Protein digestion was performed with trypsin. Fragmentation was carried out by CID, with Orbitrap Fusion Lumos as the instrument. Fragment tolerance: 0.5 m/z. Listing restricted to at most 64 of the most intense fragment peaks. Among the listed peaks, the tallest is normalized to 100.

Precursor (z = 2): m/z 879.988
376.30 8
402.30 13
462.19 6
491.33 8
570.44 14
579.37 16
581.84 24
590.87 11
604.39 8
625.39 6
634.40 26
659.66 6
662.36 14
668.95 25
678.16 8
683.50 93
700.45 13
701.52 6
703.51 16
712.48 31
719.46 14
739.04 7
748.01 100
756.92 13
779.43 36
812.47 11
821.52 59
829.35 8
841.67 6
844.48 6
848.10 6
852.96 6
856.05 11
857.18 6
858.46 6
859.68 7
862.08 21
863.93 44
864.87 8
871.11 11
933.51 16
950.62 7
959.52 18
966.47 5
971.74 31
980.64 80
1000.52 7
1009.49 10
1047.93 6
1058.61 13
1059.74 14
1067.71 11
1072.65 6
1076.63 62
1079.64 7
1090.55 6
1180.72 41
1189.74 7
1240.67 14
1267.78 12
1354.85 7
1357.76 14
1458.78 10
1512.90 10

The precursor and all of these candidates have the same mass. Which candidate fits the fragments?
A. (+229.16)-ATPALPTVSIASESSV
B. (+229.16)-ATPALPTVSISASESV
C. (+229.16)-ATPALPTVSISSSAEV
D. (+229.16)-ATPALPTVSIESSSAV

C
Number of matched b and y ions: 12 for A, 13 for B, 15 for C and 12 for D.

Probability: 99%
Fragment matches:
m/z 579.37: y6+
m/z 779.43: y8+
m/z 1076.63: y11+
m/z 1189.74: y12+
m/z 1357.76: y14+
m/z 1458.78: y15+
m/z 402.30: b2+
m/z 570.44: b4+
m/z 683.50: b5+
m/z 980.64: b8+
m/z 1067.71: b9+
m/z 1180.72: b10+
m/z 1267.78: b11+
m/z 1354.85: b12+
m/z 1512.90: b14+
m/z 1058.61: y11-H2O+
m/z 871.11: precursor-H2O++